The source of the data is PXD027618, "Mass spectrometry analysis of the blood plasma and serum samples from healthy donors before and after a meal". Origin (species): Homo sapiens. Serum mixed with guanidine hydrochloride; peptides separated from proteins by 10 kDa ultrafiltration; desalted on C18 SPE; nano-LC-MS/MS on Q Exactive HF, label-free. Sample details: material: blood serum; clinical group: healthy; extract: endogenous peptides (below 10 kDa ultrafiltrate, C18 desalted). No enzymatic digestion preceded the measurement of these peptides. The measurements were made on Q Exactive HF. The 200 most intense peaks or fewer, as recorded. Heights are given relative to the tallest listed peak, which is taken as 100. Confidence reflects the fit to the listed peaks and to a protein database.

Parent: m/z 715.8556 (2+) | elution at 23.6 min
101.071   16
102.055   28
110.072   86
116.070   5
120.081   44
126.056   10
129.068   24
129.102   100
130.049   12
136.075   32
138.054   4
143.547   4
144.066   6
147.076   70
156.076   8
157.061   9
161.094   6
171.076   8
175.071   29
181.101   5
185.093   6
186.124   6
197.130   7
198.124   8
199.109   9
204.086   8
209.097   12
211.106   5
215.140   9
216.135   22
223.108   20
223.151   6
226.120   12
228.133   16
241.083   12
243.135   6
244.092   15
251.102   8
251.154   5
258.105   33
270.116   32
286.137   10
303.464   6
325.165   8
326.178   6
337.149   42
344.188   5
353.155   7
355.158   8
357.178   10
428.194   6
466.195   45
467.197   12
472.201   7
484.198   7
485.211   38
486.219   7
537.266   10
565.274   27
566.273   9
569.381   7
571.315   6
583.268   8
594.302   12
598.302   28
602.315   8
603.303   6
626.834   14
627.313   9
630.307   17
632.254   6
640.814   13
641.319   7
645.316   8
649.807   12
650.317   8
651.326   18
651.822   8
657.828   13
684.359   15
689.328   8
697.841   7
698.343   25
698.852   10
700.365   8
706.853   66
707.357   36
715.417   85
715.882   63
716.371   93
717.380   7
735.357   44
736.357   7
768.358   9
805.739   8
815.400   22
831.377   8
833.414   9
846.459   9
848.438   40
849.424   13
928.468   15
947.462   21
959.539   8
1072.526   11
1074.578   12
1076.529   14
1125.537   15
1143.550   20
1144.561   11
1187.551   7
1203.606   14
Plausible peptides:
1) EPQEVLHIGSAHN: confident, 99%
Chemical formula: C61H95N19O21 | Calculated monoisotopic mass: 1429.6950 Da | Precursor mass error: +1.2 ppm | Share of listed intensity explained: 36% | From protein: PDZ and LIM domain protein 1 (PDLIM1, O00151) | Location: 109-121 | Measured neutral mass: 1429.697 Da
What each peak is:
- 110.072: imm. H
- 706.853: precursor-H2O^2
- 466.195: b4-H2O
- 735.357: y7
- 337.149: b3-H2O
- 848.438: y8
- 485.211: y5
- 707.357: precursor-H2O^2 M+1
- 270.116: y2
- 598.302: y6
- 102.055: a1
- 815.400: b7-H2O
- 651.326: y12^2
- 101.071: imm. Q
- 928.468: b8-H2O
- 1076.529: y10
- 640.814: b12-H2O^2
- 594.302: y11-NH3^2
- 467.197: b4-H2O M+1
- 1072.526: b10-H2O
- 357.178: internal QEV
- 537.266: b10-NH3^2
- 833.414: b7
- 199.109: a2
- 651.822: y12^2 M+1
- 355.158: b3
- 583.268: b5
- 736.357: y7 M+1
- 484.198: b4
- 486.219: y5 M+1
- 353.155: internal GSAH
- 641.319: b12-H2O^2 M+1
- 428.194: y4